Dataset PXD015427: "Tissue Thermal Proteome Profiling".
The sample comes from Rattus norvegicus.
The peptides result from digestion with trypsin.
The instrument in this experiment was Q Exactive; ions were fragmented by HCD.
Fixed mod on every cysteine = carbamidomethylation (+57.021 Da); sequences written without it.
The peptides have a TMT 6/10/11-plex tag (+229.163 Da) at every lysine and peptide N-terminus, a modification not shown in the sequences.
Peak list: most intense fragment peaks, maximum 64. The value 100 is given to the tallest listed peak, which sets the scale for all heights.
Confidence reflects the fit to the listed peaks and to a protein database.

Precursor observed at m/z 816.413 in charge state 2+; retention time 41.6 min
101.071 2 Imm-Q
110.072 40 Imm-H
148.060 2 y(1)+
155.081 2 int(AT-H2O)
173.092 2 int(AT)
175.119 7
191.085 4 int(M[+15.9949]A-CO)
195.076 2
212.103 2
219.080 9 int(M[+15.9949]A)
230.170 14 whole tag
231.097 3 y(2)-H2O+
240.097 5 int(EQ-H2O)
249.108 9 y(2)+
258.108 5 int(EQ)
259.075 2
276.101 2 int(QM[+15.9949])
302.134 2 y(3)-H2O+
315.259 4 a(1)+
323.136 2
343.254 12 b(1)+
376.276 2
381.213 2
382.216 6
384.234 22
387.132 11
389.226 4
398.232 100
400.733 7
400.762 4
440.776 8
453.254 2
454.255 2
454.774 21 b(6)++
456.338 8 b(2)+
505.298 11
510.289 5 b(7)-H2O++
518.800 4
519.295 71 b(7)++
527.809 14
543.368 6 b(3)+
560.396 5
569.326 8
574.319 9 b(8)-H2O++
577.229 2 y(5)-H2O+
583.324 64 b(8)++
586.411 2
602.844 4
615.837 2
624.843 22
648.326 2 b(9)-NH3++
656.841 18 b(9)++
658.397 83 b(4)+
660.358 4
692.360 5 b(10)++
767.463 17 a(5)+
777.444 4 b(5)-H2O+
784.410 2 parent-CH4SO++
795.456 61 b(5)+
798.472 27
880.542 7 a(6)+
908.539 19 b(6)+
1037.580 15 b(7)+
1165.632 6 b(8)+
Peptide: LLSDHIEQM[+15.9949]ATE - 99%
Modifications: oxidation on M9 | Chemical formula: C66[13C]4H115N16[15N]O25S | Backbone bonds with an ion: 11 of 11 | Species: Rattus norvegicus | Measured neutral mass: 1630.811 Da